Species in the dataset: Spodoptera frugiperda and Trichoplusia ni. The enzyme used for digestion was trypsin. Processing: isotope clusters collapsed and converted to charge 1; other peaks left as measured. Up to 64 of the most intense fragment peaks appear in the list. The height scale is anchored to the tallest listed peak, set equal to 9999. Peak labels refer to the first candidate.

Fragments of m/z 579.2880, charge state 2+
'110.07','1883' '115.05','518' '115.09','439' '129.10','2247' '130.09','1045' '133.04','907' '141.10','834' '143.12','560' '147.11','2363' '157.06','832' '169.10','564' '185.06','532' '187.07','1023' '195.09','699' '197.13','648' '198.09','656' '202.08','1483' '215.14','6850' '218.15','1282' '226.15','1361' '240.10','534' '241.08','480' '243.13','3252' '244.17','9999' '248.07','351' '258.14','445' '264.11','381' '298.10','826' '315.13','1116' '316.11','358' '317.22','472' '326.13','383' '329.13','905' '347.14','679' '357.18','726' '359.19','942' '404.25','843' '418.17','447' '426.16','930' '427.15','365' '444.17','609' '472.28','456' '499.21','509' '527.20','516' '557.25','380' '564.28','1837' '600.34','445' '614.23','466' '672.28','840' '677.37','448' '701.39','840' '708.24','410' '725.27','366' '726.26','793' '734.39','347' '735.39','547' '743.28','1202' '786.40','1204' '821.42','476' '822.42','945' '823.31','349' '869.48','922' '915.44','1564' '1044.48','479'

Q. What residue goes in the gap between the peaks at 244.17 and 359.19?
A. Between the peaks lies a gap of 115.02, matching aspartate (D), for which the residue mass is 115.03.

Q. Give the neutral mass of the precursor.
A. That works out to 1156.561 Da: (m/z − 1.00728) × 2.

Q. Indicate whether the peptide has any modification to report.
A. No modification to report.

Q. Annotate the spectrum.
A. 147.11 is y1 +K, 244.17 is y2 +P, 359.19 is y3 +D, 472.28 is y4 +I, 600.34 is y5 +Q, 786.40 is y7 +GE, 915.44 is y8 +E, 1044.48 is y9 +E, 243.13 is b2 +LE, 129.10 is y1-H2O, 130.09 is y1-NH3, 226.15 is y2-H2O, 215.14 is a2, 187.07 is internal EG, 298.10 is internal EEG-H2O, 315.13 is internal GEQ, 316.11 is internal EEG, 357.18 is internal QID, 444.17 is internal EGEQ

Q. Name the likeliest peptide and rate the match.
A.
- LEEGEQIDPK: almost certain, 99%

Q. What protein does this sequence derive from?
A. Dynactin subunit 2 (LOC118269162, A0A2H1W8L2, Spodoptera frugiperda), residues 147 to 156 (not unique: other genes encoding it, 1).